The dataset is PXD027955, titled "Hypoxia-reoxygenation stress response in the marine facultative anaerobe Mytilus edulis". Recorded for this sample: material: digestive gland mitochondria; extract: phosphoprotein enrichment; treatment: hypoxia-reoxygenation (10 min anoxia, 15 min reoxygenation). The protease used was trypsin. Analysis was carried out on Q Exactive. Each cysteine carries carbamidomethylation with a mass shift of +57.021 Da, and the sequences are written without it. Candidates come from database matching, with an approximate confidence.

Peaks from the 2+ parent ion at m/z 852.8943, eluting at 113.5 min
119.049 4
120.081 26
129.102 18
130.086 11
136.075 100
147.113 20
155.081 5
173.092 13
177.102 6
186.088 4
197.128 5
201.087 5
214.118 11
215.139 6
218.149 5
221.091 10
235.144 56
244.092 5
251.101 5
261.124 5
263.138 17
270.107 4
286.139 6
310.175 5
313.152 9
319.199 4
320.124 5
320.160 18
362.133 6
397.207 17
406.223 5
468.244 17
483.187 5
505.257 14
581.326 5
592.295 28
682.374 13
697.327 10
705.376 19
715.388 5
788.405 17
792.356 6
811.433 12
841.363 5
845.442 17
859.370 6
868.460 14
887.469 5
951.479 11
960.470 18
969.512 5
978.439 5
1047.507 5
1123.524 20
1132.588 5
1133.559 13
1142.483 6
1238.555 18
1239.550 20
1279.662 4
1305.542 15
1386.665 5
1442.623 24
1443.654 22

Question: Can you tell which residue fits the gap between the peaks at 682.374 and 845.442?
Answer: Difference 163.068, in line with tyrosine (Y) (residue mass 163.063).

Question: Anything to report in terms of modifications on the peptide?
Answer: No modifications to list.

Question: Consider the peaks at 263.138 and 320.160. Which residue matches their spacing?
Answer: For a gap of 57.022, the match is glycine (G), with residue mass 57.021.

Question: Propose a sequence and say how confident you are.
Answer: VYGFDYDYTLASYK
Reliability: 0.99

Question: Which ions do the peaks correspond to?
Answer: 136.075 imm. Y, 235.144 a2, 120.081 imm. F, 1123.524 y9, 147.113 y1, 1239.550 y10 iso1, 129.102 y1-H2O, 1238.555 y10, 960.470 y8, 320.160 b3, 468.244 y4, 397.207 y3, 263.138 b2, 845.442 y7, 682.374 y6, 130.086 y1-NH3, 221.091 internal YG, 215.139 internal TL, 320.124 internal GFD, 310.175 y2, 581.326 y5, 483.187 internal YGFD, 197.128 internal TL-H2O, 251.101 internal SY

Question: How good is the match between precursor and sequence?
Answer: Calculation gives m/z 852.8932, hence an error of +1.3 ppm.

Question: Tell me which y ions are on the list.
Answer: y1, y2, y3, y4, y5, y6, y7, y8, y9 and y10.